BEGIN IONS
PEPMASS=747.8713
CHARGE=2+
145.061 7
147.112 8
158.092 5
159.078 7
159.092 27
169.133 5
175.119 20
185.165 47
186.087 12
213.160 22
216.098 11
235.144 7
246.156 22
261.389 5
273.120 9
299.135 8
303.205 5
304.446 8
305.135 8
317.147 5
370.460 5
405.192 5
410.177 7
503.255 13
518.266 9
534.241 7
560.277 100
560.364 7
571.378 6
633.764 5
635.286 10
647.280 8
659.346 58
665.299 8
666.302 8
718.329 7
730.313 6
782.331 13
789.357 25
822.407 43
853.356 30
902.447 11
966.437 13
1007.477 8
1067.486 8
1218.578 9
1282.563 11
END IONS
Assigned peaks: y1 +K at 147.112, y3 +EE at 405.192, y4 +E at 534.241, y5 +T at 635.286, y6 +M(ox) at 782.331, y7 +A at 853.356, y8 +L at 966.437, y9 +T at 1067.486, y11 +TN at 1282.563, b2 +LV at 213.160, y7-CH4SO at 789.357, y8-CH4SO at 902.447, y11-CH4SO at 1218.578, a2 at 185.165
Proposed sequence: LVTNTLAM(ox)TEEEK
Conf.: 99%
Modified residues: oxidation on M8
Molecular formula: C62H107N15O25S
Calculated monoisotopic mass: 1493.7283 Da
Error: -0.2 ppm
Species: Homo sapiens
Neutral mass: 1493.728 Da

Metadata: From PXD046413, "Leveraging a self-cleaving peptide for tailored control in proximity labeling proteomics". The sample is from Homo sapiens. Conditions of this sample: material: cells; extract: streptavidin pull-down of biotinylated proteins. Proteolytic enzyme: trypsin. What were the spectra measured on? Q Exactive HF. Peaks come from MaxQuant's processed lists, in which most multiply charged fragments are given as 1+.